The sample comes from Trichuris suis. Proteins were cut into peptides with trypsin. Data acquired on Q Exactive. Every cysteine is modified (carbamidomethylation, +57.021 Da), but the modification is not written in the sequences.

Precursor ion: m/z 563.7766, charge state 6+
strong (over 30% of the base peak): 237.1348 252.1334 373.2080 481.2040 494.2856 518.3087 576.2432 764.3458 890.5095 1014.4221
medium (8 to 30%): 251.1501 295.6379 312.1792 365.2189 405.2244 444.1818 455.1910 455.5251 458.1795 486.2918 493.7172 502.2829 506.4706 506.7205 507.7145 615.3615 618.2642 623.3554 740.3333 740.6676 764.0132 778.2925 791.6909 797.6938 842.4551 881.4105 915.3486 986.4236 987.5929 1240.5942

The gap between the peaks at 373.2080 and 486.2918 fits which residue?
Gap 113.0838: leucine or isoleucine (L/I), residue mass 113.0841.

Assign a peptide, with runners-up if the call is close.
HVEDHCHVHPDADGYRPPVATPPGIHIPEK
Probability correct: 0.99

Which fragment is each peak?
237.1348 (b2), 251.1501 (IH internal), 252.1334 (PPG internal), 312.1792 (y5^2), 365.2189 (PPVA internal), 373.2080 (y3), 405.2244 (PGIH internal), 455.1910 (b11^3), 455.5251 (b11^3 iso1), 458.1795 (b7^2), 481.2040 (b4), 486.2918 (y4), 494.2856 (y9^2), 507.7145 (b8^2), 518.3087 (PGIHI internal), 576.2432 (b9^2), 615.3615 (PPGIHI internal), 618.2642 (b5), 623.3554 (y5), 740.3333 (b19^3), 740.6676 (b19^3 iso1), 764.0132 (b20^3), 764.3458 (b20^3 iso1), 778.2925 (b6), 797.6938 (b21^3), 881.4105 (b24^3), 890.5095 (y8), 915.3486 (b7), 986.4236 (a8), 1014.4221 (b8)

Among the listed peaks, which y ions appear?
y3, y4, y5, y8 and y9.

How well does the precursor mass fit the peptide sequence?
The deviation from the calculated m/z of 563.7766 is 0.0 ppm.

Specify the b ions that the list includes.
b2, b4, b5, b6, b7, b8, b9, b11, b19, b20, b21 and b24.

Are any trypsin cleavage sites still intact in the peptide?
Zero missed sites.